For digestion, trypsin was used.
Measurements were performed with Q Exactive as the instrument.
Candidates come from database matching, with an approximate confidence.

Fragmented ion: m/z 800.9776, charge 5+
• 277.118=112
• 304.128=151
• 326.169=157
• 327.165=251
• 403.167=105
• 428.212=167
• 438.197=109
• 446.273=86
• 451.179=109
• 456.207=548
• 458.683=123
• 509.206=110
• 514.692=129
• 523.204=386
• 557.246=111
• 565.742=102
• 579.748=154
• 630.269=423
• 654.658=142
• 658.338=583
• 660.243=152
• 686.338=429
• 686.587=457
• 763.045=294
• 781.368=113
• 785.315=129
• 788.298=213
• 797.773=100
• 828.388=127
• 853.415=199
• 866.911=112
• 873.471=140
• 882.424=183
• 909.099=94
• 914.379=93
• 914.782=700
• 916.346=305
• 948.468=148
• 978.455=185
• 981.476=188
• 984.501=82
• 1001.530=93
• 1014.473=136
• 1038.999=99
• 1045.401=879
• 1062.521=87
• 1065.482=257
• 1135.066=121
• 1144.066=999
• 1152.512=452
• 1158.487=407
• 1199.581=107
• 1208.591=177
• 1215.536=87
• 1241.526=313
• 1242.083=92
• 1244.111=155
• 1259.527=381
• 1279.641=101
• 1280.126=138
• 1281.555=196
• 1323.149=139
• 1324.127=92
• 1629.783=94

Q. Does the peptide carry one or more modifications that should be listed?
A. No.

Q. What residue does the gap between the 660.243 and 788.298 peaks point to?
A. Gap 128.055: glutamine (Q), residue mass 128.059.

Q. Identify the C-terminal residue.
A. Lysine, written K.

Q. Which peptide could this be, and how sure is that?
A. MEFHDQQELTPSAAEPLDTKEEESEKQSKPGEDLK (high)

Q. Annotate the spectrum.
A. 277.12 = int EF, 326.17 = int PLD, 327.17 = int PSAA, 456.21 = int PSAAE, 458.68 = b7²⁺, 509.21 = int HDQQ, 514.69 = b8-NH3²⁺, 523.20 = b8²⁺, 579.75 = b9²⁺, 630.27 = b10²⁺, 654.66 = y17³⁺, 658.34 = y6, 660.24 = b5, 763.05 = y20³⁺, 788.30 = b6, 853.42 = y23³⁺, 866.91 = y15²⁺, 873.47 = y8, 882.42 = y24³⁺, 914.78 = y25³⁺, 916.35 = b7, 948.47 = y26³⁺, 981.48 = y17²⁺, 984.50 = y9-NH3, 1001.53 = y9, 1039.00 = y18²⁺, 1045.40 = b8, 1135.07 = y20-H2O²⁺, 1144.07 = y20²⁺, 1158.49 = b9, 1199.58 = y21-H2O²⁺, 1208.59 = y21²⁺, 1241.53 = b10-H2O, 1244.11 = y22²⁺, 1259.53 = b10, 1279.64 = y23²⁺, 1323.15 = y24²⁺

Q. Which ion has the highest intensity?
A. That peak, m/z 1144.066, is y20²⁺: the last 20 residues (PLDTKEEESEKQSKPGEDLK), charge 2+.

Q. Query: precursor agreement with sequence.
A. Using the theoretical m/z of 800.9779, one obtains an error of -0.4 ppm.

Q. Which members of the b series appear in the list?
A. b5, b6, b7, b8, b9 and b10.

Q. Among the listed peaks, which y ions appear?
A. y6, y8, y9, y15, y17, y18, y20, y21, y22, y23, y24, y25 and y26.